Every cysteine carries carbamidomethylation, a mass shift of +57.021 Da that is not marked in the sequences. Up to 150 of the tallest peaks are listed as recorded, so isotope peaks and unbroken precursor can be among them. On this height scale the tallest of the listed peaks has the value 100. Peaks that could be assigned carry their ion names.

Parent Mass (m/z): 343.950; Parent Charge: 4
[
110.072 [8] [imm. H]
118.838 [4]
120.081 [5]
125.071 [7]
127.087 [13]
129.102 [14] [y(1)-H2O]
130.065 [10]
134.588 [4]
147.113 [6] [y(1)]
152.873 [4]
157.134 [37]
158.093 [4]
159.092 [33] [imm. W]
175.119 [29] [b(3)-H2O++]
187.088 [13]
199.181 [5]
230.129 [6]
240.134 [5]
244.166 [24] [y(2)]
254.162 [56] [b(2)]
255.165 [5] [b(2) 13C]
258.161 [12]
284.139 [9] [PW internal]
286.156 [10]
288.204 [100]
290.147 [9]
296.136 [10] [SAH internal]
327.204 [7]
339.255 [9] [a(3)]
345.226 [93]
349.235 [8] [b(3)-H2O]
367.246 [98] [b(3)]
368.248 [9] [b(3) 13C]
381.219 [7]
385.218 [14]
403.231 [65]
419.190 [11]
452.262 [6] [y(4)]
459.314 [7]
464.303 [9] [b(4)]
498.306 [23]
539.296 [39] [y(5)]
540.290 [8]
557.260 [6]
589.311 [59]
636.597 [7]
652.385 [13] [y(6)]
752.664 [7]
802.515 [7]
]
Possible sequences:
  RPLPWALSAHPK (probable, 90%)
Modified residues: none
Formula: C65H101N19O14
Calculated monoisotopic mass: 1371.7775 Da
Backbone bonds with an ion: 8 of 11
Protein: Methylenetetrahydrofolate reductase (NADPH) (MTHFR, P42898)
Position in protein: 345-356
Protein's organism: Homo sapiens
Neutral mass: 1371.771 Da

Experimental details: Sample source (organism): Homo sapiens. The protease here was trypsin. Frag. method: HCD.